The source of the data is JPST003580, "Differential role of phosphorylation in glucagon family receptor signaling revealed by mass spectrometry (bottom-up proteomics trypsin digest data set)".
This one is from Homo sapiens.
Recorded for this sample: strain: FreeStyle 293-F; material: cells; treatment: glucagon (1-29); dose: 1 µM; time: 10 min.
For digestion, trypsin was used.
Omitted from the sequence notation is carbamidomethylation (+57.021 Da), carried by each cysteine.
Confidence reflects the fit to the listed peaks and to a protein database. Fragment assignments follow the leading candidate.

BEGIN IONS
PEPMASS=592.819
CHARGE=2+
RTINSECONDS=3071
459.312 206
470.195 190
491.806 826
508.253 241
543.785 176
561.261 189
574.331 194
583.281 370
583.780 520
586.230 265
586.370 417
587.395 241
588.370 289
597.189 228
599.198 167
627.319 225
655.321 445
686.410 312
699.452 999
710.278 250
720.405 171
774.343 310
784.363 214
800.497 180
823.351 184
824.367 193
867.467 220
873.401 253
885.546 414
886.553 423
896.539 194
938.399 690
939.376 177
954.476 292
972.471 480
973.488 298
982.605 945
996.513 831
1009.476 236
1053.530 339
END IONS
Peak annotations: 996.513 is b9, 972.471 is y9, 1053.530 is b10, 774.343 is y7, 954.476 is y9-H2O, 873.401 is y8, 867.467 is b8, 720.405 is b7
Proposed sequence: VLVVHDGFEGL (very strong, 99%)
Modifications: none
Chemical formula: C55H85N13O16
Backbone bonds with an ion: 7 of 10
Termini: one end was not made by the enzyme